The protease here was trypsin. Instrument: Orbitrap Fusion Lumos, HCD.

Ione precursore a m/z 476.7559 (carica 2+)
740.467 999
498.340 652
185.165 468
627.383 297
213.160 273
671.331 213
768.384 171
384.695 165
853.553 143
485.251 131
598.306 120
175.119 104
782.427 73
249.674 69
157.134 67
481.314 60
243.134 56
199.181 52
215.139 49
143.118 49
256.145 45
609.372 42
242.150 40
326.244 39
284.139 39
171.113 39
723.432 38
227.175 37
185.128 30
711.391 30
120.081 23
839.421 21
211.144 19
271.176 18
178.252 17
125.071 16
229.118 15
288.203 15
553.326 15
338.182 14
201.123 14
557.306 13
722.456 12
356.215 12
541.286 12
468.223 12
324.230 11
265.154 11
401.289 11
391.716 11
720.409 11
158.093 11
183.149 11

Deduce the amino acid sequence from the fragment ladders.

The precursor sits at m/z 476.7559 with charge 2+, so the neutral mass is 951.497 Da.

Start at 19.018 (water plus a proton) and follow the y series from the C-terminus:
y1 175.119: +156.101 = R
y2 338.182: +163.063 = Y
y3 485.251: +147.069 = F
y4 671.331: +186.080 = W
y5 768.384: +97.053 = P
y6 839.421: +71.037 = A
The gap from the last y ion to the whole peptide (MH+) is 113.08, which corresponds to L/I

For the matched peptide, IAPWFYR, the calculated mass is 951.497 Da. Caveat: nothing in these steps tells L from I.

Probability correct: 0.99
Fragment ions:
175.12	y_1
338.18	y_2
485.25	y_3
671.33	y_4
768.38	y_5
384.70	y_5²⁺
839.42	y_6
185.13	b_2
158.09	y_1-NH3
468.22	y_3-NH3
157.13	a_2
120.08	F immonium
Probable second peptide in the scan: VLLEPLLR, charge 2, m/z 476.81; its peaks: b_2 213.16, y_2 288.20, b_3 326.24, y_3 401.29, y_4 498.34, y_5 627.38, y_6 740.47, y_7 853.55